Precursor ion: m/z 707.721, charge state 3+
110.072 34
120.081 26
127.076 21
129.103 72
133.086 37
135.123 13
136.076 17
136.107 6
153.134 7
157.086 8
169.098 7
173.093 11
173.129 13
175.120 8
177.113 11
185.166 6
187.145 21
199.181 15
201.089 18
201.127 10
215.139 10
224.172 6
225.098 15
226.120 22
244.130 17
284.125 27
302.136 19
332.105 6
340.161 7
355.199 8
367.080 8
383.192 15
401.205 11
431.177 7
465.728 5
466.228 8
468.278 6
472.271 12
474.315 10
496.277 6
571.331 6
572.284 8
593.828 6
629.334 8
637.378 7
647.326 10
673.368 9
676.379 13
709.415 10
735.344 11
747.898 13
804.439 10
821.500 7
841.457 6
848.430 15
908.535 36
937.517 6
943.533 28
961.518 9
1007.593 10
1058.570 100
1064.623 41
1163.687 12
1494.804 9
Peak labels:
y(1) +K(+6): 153.134
y(2) +A: 224.172
y(4) +HL: 474.315
y(5) +Y: 637.378
y(7) +LA: 821.500
y(8) +S: 908.535
y(9) +V: 1007.593
y(10) +G: 1064.623
y(11) +V: 1163.687
y(15)++: 747.898
y(16)++ +I: 804.439
b(2) +AE: 201.089
b(3) +T: 302.136
b(4) +V: 401.205
y(1)-H2O: 135.123
y(1)-NH3: 136.107
b(3)-H2O: 284.125
b(4)-H2O: 383.192
b(5)-H2O: 496.277
a(2): 173.093
int GVS-H2O: 226.120
int GVS: 244.130
int GGGC(cam): 332.105
imm(H): 110.072
imm(Y): 136.076
Proposed sequence: AETVIIGGGC(cam)VGVSLAYHLAK(+6) [very strong]
PTMs: carbamidomethylation on C10 and a heavy SILAC label on K21
Monoisotopic mass: 2120.1395 Da
Explained intensity: 39%
Cleavages seen: 14 of 20
Protein match: Dimethylglycine dehydrogenase, mitochondrial (Dmgdh, Q9DBT9)
Position in protein: 43-63
Species: Mus musculus
Order not shown by the fragments: A1-E2, G7-C10, L15-A16, H18-L19

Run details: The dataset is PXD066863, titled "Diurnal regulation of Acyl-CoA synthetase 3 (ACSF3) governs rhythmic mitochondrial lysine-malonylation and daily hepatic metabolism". Sample source (organism): Mus musculus. The study asks how the mitochondrial enzyme ACSF3 drives daily rhythms of protein lysine malonylation and hepatic metabolism. Livers from control shRNA and Acsf3 knockdown mice were collected around the clock, spiked with a common heavy SILAC liver reference, and malonylated peptides were enriched and quantified. Experimental condition: material: liver; genotype: Acsf3 knockdown (sh-Acsf3); time: 21 hour; extract: anti-malonyl-lysine antibody enrichment; spike-in: heavy SILAC liver reference mix. The proteins were cleaved with trypsin. Spectra were acquired by HCD fragmentation; the instrument was Orbitrap Exploris 480.